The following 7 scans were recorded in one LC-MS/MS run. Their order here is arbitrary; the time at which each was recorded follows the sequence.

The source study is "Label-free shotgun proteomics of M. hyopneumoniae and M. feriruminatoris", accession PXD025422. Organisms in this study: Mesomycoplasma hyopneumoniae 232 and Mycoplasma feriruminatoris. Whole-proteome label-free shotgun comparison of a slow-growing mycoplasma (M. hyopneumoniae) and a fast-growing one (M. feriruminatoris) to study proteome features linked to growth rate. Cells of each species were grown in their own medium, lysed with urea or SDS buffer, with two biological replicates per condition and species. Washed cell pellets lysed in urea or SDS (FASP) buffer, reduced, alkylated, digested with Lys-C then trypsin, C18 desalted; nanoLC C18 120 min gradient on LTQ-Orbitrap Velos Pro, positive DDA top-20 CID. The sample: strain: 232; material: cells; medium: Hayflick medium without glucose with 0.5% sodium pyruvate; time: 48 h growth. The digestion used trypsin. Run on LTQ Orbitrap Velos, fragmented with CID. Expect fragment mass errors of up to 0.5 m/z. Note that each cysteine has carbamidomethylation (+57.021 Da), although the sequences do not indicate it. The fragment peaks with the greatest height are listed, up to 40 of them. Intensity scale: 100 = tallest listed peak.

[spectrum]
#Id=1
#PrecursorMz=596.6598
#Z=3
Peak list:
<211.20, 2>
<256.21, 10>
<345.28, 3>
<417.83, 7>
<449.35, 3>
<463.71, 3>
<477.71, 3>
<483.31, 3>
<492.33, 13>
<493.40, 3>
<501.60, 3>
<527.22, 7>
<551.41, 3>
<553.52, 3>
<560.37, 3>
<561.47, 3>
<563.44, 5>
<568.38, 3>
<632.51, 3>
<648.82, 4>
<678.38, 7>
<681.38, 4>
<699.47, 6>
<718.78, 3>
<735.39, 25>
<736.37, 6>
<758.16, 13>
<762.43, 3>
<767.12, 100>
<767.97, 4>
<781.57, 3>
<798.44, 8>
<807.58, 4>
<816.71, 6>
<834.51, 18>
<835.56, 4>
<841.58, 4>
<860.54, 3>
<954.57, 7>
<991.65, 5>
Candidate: GVVPSSLNSIVGDAFAVR (firm)
Assigned peaks: 256.21: b3, 345.28: y3, 417.83: y8++, 492.33: y4, 493.40: y4 iso1, 563.44: y5, 678.38: y6, 735.39: y7, 758.16: b16++ or y15-H2O++, 767.12: y15++, 798.44: b17-H2O++, 816.71: y16++, 834.51: y8, 835.56: y8 iso1, 841.58: b9, 954.57: b10
RT (min): 100.0

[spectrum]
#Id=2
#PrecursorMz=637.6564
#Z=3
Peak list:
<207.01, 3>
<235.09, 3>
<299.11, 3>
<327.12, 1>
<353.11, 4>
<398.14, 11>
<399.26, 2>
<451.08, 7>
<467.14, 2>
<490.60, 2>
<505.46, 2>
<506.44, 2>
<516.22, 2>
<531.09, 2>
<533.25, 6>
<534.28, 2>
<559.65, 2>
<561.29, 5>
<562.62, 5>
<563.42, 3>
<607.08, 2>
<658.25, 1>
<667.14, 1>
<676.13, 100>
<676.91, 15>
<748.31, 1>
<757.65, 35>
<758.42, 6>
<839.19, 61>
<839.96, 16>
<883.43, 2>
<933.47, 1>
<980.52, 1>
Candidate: AYYYPEIKPQGEDLPK (firm)
Assigned peaks: 207.01: a2, 235.09: b2, 398.14: b3, 399.26: b3 iso1, 533.25: a4, 561.29: b4, 562.62: y10++, 676.13: y12++, 757.65: y13++, 839.19: y14++, 883.43: y8
RT (min): 63.4

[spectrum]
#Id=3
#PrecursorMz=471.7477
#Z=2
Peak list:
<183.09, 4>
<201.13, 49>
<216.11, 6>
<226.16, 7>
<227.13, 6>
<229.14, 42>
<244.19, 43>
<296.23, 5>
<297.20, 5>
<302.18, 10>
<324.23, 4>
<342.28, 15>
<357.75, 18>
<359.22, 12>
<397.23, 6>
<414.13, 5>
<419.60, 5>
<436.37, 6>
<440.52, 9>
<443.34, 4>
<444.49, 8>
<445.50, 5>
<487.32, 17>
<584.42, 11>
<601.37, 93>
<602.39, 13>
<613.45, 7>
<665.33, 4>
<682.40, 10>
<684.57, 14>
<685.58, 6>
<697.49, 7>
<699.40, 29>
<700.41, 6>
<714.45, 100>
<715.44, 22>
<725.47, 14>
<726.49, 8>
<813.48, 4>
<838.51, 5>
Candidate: DLLNQDPK (firm)
Assigned peaks: 201.13: a2, 226.16: y2-H2O, 229.14: b2, 244.19: y2, 324.23: b3-H2O, 342.28: b3, 357.75: y6++, 359.22: y3, 487.32: y4, 584.42: b5, 601.37: y5, 602.39: y5 iso1, 682.40: b6-NH3, 697.49: y6-NH3, 699.40: b6, 700.41: b6 iso1, 714.45: y6, 715.44: y6 iso1
RT (min): 40.5

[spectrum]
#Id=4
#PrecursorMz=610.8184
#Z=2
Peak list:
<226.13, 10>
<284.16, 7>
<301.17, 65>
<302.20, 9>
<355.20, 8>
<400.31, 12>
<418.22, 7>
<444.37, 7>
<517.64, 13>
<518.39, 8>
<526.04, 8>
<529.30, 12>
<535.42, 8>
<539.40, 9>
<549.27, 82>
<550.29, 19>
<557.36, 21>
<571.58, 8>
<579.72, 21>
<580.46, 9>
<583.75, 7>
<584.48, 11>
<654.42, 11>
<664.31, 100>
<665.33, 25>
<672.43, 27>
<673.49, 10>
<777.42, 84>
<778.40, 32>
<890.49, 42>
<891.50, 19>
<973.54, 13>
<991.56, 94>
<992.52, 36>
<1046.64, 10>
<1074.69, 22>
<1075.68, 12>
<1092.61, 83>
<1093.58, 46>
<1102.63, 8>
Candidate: KTTLIDMQDR (firm)
Assigned peaks: 400.31: y3-H2O, 418.22: y3, 444.37: b4, 539.40: b5-H2O, 549.27: y4, 550.29: y4 iso1, 557.36: b5, 654.42: b6-H2O, 664.31: y5, 665.33: y5 iso1, 672.43: b6, 673.49: b6 iso1, 777.42: y6, 778.40: y6 iso1, 890.49: y7, 891.50: y7 iso1, 973.54: y8-H2O, 991.56: y8, 992.52: y8 iso1, 1046.64: b9, 1092.61: y9, 1093.58: y9 iso1
RT (min): 42.4

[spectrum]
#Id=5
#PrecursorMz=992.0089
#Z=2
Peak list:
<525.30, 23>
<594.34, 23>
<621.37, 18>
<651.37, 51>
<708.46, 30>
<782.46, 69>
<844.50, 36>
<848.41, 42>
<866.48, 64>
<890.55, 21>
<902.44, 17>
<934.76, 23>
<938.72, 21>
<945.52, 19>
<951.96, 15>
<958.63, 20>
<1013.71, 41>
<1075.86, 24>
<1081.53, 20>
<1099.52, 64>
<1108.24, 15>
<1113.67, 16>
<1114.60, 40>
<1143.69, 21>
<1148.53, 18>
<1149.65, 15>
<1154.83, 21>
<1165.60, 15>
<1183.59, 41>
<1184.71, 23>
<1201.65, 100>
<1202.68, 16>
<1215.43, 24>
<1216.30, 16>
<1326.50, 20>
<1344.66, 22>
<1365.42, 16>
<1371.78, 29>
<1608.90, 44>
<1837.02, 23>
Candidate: (-17.03)-QAIQTSGISTFGTSFVDIK (firm)
Assigned peaks: 525.30: b5, 594.34: b6-H2O, 621.37: y5, 651.37: b7-H2O, 708.46: y6, 782.46: b8, 844.50: y16++, 866.48: y8, 1013.71: y9, 1099.52: b11-H2O, 1114.60: y10, 1201.65: y11, 1202.68: y11 iso1, 1344.66: b14-H2O, 1371.78: y13, 1608.90: b16, 1837.02: b18
RT (min): 99.8

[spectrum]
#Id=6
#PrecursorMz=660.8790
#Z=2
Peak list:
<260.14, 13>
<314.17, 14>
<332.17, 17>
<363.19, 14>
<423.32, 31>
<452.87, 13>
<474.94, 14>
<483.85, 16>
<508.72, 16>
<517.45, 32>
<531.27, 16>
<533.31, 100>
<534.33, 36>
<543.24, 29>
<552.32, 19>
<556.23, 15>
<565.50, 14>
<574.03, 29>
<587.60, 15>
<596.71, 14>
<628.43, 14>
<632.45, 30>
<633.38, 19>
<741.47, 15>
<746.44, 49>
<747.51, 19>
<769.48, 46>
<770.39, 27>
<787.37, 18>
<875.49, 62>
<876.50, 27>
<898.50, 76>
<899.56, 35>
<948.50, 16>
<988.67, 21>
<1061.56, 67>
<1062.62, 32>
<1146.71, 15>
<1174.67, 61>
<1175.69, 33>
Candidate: RKEEIIEYLK (firm)
Assigned peaks: 260.14: y2, 423.32: y3, 531.27: b8++, 543.24: b4, 552.32: y4, 574.03: y9-H2O++, 628.43: a5, 741.47: a6, 769.48: b6, 770.39: b6 iso1, 898.50: b7, 899.56: b7 iso1, 1061.56: b8, 1062.62: b8 iso1, 1146.71: a9 or y9-H2O, 1174.67: b9, 1175.69: b9 iso1
RT (min): 53.0

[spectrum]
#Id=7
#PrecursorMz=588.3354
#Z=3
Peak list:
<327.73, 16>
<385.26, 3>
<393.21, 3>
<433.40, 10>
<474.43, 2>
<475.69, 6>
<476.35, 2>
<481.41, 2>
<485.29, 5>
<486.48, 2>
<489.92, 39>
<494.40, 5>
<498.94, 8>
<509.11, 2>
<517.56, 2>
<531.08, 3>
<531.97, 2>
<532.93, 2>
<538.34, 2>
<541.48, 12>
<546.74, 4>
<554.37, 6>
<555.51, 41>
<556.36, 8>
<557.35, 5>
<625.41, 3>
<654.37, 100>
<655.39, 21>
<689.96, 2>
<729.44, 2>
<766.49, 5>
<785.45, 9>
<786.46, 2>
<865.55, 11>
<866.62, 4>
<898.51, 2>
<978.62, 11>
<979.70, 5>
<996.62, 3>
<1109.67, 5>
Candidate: KNEIAPIVLMPGDPLR (firm)
Assigned peaks: 385.26: y3, 393.21: y7++, 433.40: b8++, 485.29: b4, 486.48: b4 iso1, 489.92: b9++, 538.34: b5-H2O, 555.51: b10++, 625.41: a6, 654.37: y6, 655.39: y6 iso1, 689.96: b13++, 766.49: b7, 785.45: y7, 786.46: y7 iso1, 865.55: b8, 866.62: b8 iso1, 898.51: y8, 978.62: b9, 979.70: b9 iso1, 1109.67: b10
RT (min): 82.1